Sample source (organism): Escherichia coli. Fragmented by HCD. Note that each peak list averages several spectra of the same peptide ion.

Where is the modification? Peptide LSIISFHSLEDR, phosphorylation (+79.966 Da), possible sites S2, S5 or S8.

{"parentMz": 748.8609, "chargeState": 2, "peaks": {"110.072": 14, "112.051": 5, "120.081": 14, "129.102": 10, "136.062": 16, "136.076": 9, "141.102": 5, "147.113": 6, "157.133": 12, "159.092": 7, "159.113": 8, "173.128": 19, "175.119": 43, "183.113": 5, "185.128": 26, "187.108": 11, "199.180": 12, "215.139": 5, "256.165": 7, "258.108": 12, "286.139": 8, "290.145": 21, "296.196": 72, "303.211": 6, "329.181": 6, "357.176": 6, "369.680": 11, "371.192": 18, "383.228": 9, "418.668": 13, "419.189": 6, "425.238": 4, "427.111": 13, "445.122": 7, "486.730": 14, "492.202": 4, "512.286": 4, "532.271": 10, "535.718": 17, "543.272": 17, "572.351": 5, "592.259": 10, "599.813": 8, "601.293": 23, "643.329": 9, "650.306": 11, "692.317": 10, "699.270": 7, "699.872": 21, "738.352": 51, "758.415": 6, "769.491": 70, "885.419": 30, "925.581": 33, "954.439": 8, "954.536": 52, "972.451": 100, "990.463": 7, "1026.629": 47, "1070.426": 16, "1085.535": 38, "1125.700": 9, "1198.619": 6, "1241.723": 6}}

Position of the modification: S8. Written out: LSIISFHS[+79.9663]LEDR. Compatible with y(6)++ at 418.668, y(7)++ at 492.202 and y(5) at 699.270: S8. Not compatible: S5. The ion evidence from y(6)++ at 418.668, y(8)++ at 535.718 and y(8) at 1070.426 matches a modified S8 and not a modification on S2.

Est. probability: 0.99
Labelled peaks: imm(H) 110.072, imm(F) 120.081, a(2) 173.128, y(1) 175.119, b(2)-H2O 183.113, y(2) 290.145, b(3)-H2O 296.196, y(6)-H3PO4++ 369.680, y(6)++ 418.668, y(3) 419.189, y(8)-H3PO4++ 486.730, y(7)++ 492.202, y(4) 532.271, y(8)++ 535.718, y(9)-H3PO4++ 543.272, y(9)++ 592.259, y(10)-H3PO4++ 599.813, y(5)-H3PO4 601.293, y(11)-H3PO4++ 643.329, y(11)++ 692.317, y(5) 699.270, precursor-H3PO4++ 699.872, y(6)-H3PO4 738.352, y(7)-H3PO4 885.419, y(8)-H3PO4 972.451, y(8) 1070.426, y(9)-H3PO4 1085.535, y(10)-H3PO4 1198.619